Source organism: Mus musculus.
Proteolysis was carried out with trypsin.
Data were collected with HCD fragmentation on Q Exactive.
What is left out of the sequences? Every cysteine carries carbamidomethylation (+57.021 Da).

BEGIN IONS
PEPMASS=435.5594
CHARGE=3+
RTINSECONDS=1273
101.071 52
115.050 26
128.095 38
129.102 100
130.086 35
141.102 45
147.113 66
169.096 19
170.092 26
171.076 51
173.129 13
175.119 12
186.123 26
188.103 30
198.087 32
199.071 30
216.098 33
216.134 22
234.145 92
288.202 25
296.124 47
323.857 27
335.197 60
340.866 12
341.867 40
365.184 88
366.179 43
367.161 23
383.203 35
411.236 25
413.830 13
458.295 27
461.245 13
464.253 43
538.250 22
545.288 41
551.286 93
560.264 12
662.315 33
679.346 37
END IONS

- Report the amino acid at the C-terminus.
  K, lysine.

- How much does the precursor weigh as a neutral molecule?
  1303.656 Da. Working: subtract the proton mass 1.00728 from the m/z, then multiply by 3.

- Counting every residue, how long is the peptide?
  Residues: 11.

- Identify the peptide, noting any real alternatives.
    QSPAK(gg)QSVMSK (99%)

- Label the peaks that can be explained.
  y1 = 147.113, y2 = 234.145, y3 = 365.184, y4 = 464.253, y5 = 551.286, y6 = 679.346, y7++ = 461.245, y9++ = 545.288, b2 = 216.098, y1-H2O = 129.102, y1-NH3 = 130.086, y2-H2O = 216.134, y6-NH3 = 662.315, b2-H2O = 198.087, b2-NH3 = 199.071, b3-NH3 = 296.124, b4-H2O = 366.179, b4-NH3 = 367.161, a1 = 101.071, a2 = 188.103, internal PA-CO = 141.102, internal PA = 169.096, internal PAK(gg) = 411.236

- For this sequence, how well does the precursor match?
  Theory gives m/z 435.5591; the error is then +0.7 ppm.

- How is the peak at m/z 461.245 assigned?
  m/z 461.245 represents y7++, namely the last 7 residues (KQSVMSK), charge 2+.

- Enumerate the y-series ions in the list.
  y1, y2, y3, y4, y5, y6, y7 and y9.